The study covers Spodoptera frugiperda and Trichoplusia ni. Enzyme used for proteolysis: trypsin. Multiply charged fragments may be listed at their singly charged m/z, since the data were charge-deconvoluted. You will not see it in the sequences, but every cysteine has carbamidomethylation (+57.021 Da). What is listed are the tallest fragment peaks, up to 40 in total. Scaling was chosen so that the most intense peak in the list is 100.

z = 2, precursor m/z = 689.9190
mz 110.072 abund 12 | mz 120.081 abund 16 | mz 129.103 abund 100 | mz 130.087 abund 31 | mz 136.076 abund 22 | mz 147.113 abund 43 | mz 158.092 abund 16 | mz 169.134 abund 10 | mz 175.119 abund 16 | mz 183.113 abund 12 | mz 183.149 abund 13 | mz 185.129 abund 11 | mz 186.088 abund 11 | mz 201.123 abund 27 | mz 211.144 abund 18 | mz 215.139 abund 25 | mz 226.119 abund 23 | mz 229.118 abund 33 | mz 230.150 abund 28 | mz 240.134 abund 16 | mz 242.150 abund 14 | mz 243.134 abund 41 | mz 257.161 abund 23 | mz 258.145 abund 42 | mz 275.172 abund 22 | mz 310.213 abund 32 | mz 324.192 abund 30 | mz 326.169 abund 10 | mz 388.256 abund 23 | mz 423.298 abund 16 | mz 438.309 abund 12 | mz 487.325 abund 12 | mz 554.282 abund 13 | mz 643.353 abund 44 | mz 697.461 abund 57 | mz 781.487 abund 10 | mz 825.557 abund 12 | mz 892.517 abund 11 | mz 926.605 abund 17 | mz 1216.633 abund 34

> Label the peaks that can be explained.
y(1) +K = 147.11 | y(2) +Q = 275.17 | y(3) +L = 388.26 | y(4) +V = 487.33 | y(6) +PI = 697.46 | y(7) +K = 825.56 | y(8) +T = 926.61 | b(3) +[-17.0265]-QVL = 324.19 | b(5) +ET = 554.28 | b(8) +KPI = 892.52 | y(1)-H2O = 129.10 | y(1)-NH3 = 130.09 | y(2)-H2O = 257.16 | y(2)-NH3 = 258.15 | a(2) = 183.11 | PIV internal = 310.21 | PIVL internal = 423.30 | KPIV internal = 438.31

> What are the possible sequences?
[-17.0265]-QVLETKPIVLQK
ID confidence: 99%
Runners-up: -